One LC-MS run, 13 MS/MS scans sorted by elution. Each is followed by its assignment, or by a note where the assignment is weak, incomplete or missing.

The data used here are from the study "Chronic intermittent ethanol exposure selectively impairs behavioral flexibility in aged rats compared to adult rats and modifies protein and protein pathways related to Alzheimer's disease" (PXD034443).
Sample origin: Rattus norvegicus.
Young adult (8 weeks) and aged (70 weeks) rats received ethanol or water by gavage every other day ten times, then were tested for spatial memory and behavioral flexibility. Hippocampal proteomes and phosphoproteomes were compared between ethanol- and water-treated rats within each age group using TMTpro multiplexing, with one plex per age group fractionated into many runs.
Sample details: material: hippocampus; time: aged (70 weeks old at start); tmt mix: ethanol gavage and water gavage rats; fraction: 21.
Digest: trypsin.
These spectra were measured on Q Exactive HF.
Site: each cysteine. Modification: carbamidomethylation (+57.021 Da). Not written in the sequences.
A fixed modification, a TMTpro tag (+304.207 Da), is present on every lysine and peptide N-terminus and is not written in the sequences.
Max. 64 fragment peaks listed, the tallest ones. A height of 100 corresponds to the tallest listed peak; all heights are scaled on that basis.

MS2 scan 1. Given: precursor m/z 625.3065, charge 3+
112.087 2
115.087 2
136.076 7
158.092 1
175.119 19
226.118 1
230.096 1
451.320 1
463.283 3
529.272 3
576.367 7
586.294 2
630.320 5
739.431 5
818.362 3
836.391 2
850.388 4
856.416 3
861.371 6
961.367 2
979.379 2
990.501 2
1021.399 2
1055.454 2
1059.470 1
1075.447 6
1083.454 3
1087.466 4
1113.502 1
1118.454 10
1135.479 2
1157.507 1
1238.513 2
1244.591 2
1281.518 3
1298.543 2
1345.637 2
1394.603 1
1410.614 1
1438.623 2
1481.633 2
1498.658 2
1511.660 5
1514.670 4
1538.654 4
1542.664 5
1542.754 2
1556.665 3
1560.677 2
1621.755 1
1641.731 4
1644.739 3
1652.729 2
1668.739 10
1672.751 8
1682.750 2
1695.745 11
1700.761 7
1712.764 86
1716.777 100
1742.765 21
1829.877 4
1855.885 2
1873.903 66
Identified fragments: 175.119: y1; 529.272: y4; 630.320: y5; 1135.479: y9; 1298.543: y10; 1498.658: y12; 463.283: b2; 576.367: b3; 739.431: b4; 1244.591: b8; 1345.637: b9; 158.092: y1-NH3; 861.371: y7-NH3; 1021.399: y8-NH3; 1118.454: y9-NH3; 1281.518: y10-NH3; 1394.603: y11-NH3; 1481.633: y12-NH3; 1873.903: prec; 112.087: immonium R-NH3; 136.076: immonium Y
Peptide: ASLYPCPETPQER and a sodium ion in place of a proton (+21.982 Da), position not fixed by the fragments (confidence 0.90)

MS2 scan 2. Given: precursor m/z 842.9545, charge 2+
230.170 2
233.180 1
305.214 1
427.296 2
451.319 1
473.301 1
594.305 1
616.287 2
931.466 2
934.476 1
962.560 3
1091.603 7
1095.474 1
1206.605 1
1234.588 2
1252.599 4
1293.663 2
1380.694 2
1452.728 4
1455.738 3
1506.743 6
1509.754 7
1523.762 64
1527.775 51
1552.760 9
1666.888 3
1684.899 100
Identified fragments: 451.319: y1; 1091.603: y7; 1293.663: y9; 594.305: b3; 1234.588: b9; 1684.899: prec; 305.214: cleaved tag
Peptide: SSDEAYAIAK with a sodium ion in place of a proton (+21.982 Da); the site is not settled (confidence 0.40)

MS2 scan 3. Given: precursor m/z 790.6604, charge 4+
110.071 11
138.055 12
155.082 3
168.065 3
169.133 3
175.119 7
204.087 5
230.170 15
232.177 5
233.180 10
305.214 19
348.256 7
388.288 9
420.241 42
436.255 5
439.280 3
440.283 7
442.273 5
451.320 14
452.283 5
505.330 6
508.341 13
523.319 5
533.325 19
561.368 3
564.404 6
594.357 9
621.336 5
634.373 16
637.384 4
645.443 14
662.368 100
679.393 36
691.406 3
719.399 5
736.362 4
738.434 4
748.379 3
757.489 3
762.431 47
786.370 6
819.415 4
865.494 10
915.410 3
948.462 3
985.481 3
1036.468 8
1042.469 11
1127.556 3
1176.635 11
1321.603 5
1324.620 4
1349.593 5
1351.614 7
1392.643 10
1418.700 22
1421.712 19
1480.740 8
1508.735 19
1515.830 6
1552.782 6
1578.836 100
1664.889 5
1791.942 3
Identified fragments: 451.320: y1; 508.341: y2; 637.384: y3; 738.434: y4; 748.379: y12++; 436.255: b1; 621.336: b3; 736.362: b4; 1036.468: b7; 1664.889: b10; 305.214: cleaved tag
Peptide: MGQN(deam)GQDPVKQPGMGATDTEGK (confidence 0.90)

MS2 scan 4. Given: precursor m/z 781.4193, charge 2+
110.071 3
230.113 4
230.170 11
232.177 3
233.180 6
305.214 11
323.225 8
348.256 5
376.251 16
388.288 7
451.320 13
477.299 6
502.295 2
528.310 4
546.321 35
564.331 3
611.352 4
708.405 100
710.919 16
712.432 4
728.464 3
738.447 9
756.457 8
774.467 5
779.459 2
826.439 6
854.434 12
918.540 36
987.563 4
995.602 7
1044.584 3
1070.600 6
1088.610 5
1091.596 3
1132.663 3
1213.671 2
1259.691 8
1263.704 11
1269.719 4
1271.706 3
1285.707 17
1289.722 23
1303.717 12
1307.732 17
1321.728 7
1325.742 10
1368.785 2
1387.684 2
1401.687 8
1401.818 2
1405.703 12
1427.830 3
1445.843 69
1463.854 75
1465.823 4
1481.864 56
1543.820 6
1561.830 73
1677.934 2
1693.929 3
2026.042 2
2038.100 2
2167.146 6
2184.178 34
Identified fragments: 451.320: y1; 611.352: y2; 708.405: y3; 918.540: y5; 376.251: b1; 477.299: b2; 854.434: b5; 987.563: y6-H3PO4; 1088.610: y7-H3PO4; 546.321: b3-H3PO4; 756.457: b5-H3PO4; 348.256: a1; 826.439: a5; 1561.830: prec; 305.214: cleaved tag
Peptide: ATS(ph)PLPCK (confidence 0.99)

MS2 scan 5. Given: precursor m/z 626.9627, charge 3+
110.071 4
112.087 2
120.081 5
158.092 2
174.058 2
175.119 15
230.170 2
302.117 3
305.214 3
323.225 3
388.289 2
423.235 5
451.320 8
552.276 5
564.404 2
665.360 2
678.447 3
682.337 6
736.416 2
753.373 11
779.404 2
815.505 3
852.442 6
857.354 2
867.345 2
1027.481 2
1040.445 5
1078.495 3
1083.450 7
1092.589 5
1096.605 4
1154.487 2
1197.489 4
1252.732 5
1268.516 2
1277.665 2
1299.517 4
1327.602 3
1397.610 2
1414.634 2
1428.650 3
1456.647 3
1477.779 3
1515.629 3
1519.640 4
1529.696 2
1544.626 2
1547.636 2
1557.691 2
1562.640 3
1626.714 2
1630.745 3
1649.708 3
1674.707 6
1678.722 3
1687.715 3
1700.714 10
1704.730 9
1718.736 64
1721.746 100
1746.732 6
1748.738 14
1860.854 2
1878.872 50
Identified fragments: 175.119: y1; 423.235: y3; 1414.634: y11; 552.276: b2; 665.360: b3; 779.404: b4; 1027.481: b6; 1327.602: b8; 1456.647: b9; 1557.691: b10; 158.092: y1-NH3; 1083.450: y8-NH3; 1197.489: y9-NH3; 1397.610: y11-NH3; 1428.650: a9; 1529.696: a10; 1878.872: prec; 112.087: immonium R-NH3; 120.081: immonium F; 305.214: cleaved tag
Peptide: CSLNPEWNETFR with a sodium ion in place of a proton (+21.982 Da); the site is not settled (confidence 0.90)

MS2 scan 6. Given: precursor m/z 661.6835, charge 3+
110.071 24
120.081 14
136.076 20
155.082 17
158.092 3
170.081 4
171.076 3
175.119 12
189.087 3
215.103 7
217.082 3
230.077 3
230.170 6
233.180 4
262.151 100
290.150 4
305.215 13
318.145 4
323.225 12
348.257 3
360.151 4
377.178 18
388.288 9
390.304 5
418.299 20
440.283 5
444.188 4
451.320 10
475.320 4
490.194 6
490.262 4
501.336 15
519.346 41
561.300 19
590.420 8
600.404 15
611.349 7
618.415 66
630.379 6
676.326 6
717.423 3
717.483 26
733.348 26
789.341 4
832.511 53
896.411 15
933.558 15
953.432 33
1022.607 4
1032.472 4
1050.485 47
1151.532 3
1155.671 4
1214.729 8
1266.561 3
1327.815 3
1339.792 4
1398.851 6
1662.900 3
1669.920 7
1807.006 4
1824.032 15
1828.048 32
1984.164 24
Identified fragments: 175.119: y1; 262.151: y2; 377.178: y3; 490.262: y4; 561.300: y5; 676.326: y6; 733.348: y7; 896.411: y8; 953.432: y9; 1050.485: y10; 1151.532: y11; 1266.561: y12; 418.299: b1; 519.346: b2; 618.415: b3; 717.483: b4; 832.511: b5; 933.558: b6; 158.092: y1-NH3; 360.151: y3-NH3; 1032.472: y10-H2O; 501.336: b2-H2O; 600.404: b3-H2O; 390.304: a1; 590.420: a3; 155.082: int(PG); 189.087: int(DT-CO); 215.103: int(VD); 217.082: int(DT); 318.145: int(PGY); 490.194: int(PGYGD); 136.076: immonium Y; 305.215: cleaved tag
Peptide: LTVVDTPGYGDAIN(deam)SR (confidence 0.99)

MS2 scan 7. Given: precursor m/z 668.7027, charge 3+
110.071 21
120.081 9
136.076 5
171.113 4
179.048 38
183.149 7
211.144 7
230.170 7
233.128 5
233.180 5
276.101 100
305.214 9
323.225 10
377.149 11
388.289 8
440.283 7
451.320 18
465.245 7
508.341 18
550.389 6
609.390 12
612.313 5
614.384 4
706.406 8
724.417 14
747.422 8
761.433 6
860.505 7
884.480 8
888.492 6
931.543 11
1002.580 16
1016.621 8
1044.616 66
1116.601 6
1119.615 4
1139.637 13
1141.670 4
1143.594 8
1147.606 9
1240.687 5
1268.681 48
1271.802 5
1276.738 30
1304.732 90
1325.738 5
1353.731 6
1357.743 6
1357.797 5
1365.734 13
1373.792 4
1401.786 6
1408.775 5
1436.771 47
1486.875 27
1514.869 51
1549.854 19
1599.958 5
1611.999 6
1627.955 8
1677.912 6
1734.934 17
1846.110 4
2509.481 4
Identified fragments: 179.048: y1; 276.101: y2; 377.149: y3; 465.245: b1; 612.313: b2; 1044.616: b3; 1141.670: b4; 1304.732: b5; 1401.786: b6; 1514.869: b7; 1627.955: b8; 761.433: y10-H2O++; 1016.621: a3; 1276.738: a5; 1373.792: a6; 1486.875: a7; 1599.958: a8; 183.149: int(PL-CO); 211.144: int(PL); 120.081: immonium F; 136.076: immonium Y; 305.214: cleaved tag
Peptide: CFKPYPLITPC (confidence 0.99)

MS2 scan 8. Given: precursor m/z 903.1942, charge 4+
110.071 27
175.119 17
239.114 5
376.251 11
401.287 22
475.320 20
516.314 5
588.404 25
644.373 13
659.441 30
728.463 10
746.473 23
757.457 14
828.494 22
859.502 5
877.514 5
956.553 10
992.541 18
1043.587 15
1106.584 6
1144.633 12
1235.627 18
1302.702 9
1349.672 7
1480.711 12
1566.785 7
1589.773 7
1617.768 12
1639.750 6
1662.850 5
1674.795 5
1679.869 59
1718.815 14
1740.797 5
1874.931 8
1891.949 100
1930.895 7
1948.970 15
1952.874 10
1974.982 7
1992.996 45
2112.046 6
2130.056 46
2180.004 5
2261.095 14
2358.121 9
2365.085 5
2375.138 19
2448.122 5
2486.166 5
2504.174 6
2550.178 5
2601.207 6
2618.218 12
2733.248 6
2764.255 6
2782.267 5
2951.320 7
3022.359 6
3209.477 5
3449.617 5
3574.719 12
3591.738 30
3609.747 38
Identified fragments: none made
Peptide: unidentified

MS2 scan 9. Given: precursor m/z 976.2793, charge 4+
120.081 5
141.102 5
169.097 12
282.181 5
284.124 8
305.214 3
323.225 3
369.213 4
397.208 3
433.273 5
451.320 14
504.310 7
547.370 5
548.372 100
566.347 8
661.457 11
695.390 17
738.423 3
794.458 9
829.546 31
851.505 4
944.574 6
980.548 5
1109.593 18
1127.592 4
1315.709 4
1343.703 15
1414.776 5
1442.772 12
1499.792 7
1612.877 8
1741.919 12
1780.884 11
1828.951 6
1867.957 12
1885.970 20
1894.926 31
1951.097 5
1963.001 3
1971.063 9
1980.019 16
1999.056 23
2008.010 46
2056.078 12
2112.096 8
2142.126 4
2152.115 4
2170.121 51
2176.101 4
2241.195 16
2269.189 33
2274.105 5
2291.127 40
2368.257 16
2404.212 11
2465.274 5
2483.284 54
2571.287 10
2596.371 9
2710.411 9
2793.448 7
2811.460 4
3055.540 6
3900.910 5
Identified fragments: 451.320: y1; 548.372: y2; 661.457: y3; 829.546: y5; 944.574: y6; 433.273: b1; 504.310: b2; 738.423: b4; 851.505: b5; 980.548: b6; 1109.593: b7; 1343.703: b9; 1442.772: b10; 1499.792: b11; 1612.877: b12; 1741.919: b13; 1828.951: b14; 1885.970: b15; 1999.056: b16; 2056.078: b17; 2170.121: b19; 2269.189: b20; 2368.257: b21; 2483.284: b22; 2596.371: b23; 2710.411: b24; 2811.460: b25; 1867.957: b15-H2O; 2152.115: b19-H2O; 2465.274: b22-H2O; 2793.448: b25-H2O; 3055.540: b27-H2O; 1315.709: a9; 1414.776: a10; 1971.063: a16; 2142.126: a19; 2241.195: a20; 141.102: int(AP-CO); 169.097: int(AP); 282.181: int(PAL); 284.124: int(DPA); 397.208: int(DPAL); 120.081: immonium F; 305.214: cleaved tag
Peptide: QAPHLEEPHVGLESGIGGGVVDLNTFDPALPK (confidence 0.99)

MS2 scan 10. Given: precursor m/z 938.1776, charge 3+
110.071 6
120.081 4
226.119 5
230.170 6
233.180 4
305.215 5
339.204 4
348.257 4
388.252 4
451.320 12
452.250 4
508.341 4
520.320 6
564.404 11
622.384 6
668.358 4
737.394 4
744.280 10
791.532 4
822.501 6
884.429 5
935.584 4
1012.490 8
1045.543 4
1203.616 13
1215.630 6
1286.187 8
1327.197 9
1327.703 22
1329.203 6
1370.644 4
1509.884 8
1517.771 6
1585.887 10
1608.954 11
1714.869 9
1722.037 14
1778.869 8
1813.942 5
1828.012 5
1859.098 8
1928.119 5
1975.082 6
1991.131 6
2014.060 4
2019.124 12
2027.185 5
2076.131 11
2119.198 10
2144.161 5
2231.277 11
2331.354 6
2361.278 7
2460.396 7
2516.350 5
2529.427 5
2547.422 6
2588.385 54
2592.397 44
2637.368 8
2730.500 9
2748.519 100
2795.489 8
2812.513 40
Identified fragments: 451.320: y1; 508.341: y2; 622.384: y3; 822.501: y5; 935.584: y6; 1828.012: y15; 1975.082: y16; 2076.131: y17; 2361.278: y19; 452.250: b1; 737.394: b3; 1778.869: b13; 1714.869: b13-CH4SO; 1813.942: b14-CH4SO; 2014.060: b16-CH4SO; 2812.513: prec; 120.081: immonium F; 305.215: cleaved tag
Peptide: M(ox)WVTFLEGSSALNVLSLNGK with a sodium ion in place of a proton (+21.982 Da) (unlocalised) (confidence 0.40)

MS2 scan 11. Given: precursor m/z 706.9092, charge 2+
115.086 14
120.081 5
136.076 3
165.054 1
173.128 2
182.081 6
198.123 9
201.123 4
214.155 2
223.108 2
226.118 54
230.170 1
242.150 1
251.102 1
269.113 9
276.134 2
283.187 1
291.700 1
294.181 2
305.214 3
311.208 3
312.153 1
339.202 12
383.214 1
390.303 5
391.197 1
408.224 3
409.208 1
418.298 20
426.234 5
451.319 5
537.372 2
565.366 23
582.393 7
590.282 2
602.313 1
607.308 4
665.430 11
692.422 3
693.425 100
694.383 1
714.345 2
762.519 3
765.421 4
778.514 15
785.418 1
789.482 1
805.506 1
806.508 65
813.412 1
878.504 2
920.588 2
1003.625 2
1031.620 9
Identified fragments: 182.081: y1; 269.113: y2; 607.308: y5; 418.298: b1; 565.366: b2; 693.425: b3; 806.508: b4; 1031.620: b6; 251.102: y2-H2O; 590.282: y5-NH3; 789.482: b4-NH3; 390.303: a1; 537.372: a2; 665.430: a3; 778.514: a4; 1003.625: a6; 173.128: int(IS-CO); 198.123: int(PQ-CO); 201.123: int(IS); 214.155: int(QI-CO); 226.118: int(PQ); 242.150: int(QI); 276.134: int(FQ); 339.202: int(QIP); 426.234: int(PQIS); 120.081: immonium F; 136.076: immonium Y; 305.214: cleaved tag
Peptide: LFQIPQISY (confidence 0.99)

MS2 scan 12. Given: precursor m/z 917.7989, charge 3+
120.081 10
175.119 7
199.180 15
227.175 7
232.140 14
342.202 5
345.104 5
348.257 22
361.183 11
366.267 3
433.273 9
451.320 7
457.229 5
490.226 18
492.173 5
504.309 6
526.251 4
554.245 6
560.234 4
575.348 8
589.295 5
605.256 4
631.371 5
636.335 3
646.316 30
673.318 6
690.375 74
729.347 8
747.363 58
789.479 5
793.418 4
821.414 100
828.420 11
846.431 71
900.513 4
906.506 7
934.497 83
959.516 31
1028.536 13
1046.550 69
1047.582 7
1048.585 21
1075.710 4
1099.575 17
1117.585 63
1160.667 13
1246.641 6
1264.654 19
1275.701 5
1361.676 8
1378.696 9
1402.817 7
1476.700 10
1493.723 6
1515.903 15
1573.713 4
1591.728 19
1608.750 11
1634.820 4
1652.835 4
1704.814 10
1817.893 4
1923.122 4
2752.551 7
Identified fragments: 175.119: y1; 232.140: y2; 361.183: y3; 490.226: y4; 589.295: y5; 646.316: y6; 747.363: y7; 846.431: y8; 959.516: y9; 1046.550: y10; 1117.585: y11; 1264.654: y12; 1361.676: y13; 1476.700: y14; 1591.728: y15; 1704.814: y16; 1817.893: y17; 433.273: b1; 504.309: b2; 575.348: b3; 690.375: b4; 821.414: b5; 934.497: b6; 1047.582: b7; 1160.667: b8; 1275.701: b9; 1634.820: b12; 729.347: y7-H2O; 828.420: y8-H2O; 1028.536: y10-H2O; 1099.575: y11-H2O; 1246.641: y12-H2O; 1573.713: y15-H2O; 793.418: a5; 906.506: a6; 199.180: int(IL-CO); 227.175: int(IL); 342.202: int(LLD); 457.229: int(LLDD); 120.081: immonium F
Peptide: QAADMILLDDN(-nh3)FASIVTGVEEGR (confidence 0.60)

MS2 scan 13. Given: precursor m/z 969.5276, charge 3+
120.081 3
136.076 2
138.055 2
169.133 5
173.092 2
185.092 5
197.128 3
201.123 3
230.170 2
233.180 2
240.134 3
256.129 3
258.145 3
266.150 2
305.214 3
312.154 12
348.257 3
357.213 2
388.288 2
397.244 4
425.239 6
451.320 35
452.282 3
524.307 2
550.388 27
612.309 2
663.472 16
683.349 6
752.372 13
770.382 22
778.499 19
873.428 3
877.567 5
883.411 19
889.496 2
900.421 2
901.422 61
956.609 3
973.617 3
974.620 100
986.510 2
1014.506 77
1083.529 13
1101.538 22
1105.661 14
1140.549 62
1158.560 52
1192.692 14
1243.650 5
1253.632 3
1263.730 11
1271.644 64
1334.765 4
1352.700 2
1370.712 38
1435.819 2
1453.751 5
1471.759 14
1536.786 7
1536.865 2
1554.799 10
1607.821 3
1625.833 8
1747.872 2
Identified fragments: 451.320: y1; 550.388: y2; 663.472: y3; 778.499: y4; 877.567: y5; 974.620: y6; 1105.661: y7; 1192.692: y8; 1263.730: y9; 1334.765: y10; 1435.819: y11; 1536.865: y12; 452.282: b1; 612.309: b2; 683.349: b3; 770.382: b4; 901.422: b5; 1014.506: b6; 1101.538: b7; 1158.560: b8; 1271.644: b9; 1370.712: b10; 1471.759: b11; 956.609: y6-H2O; 752.372: b4-H2O; 883.411: b5-H2O; 1083.529: b7-H2O; 1140.549: b8-H2O; 1253.632: b9-H2O; 1352.700: b10-H2O; 1453.751: b11-H2O; 1554.799: b12-H2O; 1625.833: b13-H2O; 873.428: a5; 986.510: a6; 1243.650: a9; 169.133: int(PV-CO); 173.092: int(TA); 197.128: int(PV); 201.123: int(IS); 240.134: int(ISG-H2O); 258.145: int(ISG); 312.154: int(PVD); 357.213: int(SGLV); 425.239: int(PVDI); 524.307: int(PVDIV); 120.081: immonium F; 305.214: cleaved tag
Peptide: FCASMISGLVTTAASMPVDIVK (confidence 0.99)